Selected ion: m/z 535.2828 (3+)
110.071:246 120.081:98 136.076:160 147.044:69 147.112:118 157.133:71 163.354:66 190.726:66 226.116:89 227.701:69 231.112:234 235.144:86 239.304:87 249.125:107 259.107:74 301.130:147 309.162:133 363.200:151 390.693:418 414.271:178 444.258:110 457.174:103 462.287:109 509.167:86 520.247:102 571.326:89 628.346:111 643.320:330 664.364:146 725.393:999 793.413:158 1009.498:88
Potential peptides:
1) YHASAIHVPGPEVAR (confidence 90%)
Calculated monoisotopic mass: 1602.8267 Da | Mass error: -0.1 ppm | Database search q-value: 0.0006 | Observed mass: 1602.827 Da | Order not shown by the fragments: Y1-H2, A3-I6, P11-R15
Fragment ions: 571.326 = y5, 628.346 = y6, 725.393 = y7, 363.200 = y7^2+, 301.130 = b2, 643.320 = b6, 390.693 = b7^2+, 110.071 = immonium H, 136.076 = immonium Y

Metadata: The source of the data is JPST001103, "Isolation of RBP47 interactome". Sampled organism(s): Arabidopsis thaliana. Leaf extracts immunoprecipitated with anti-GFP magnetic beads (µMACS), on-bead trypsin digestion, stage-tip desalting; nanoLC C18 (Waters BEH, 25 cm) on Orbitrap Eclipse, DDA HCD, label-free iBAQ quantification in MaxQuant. Recorded for this sample: material: leaf; extract: anti-GFP immunoprecipitate, on-bead tryptic digest. Digestion of the proteins employed trypsin.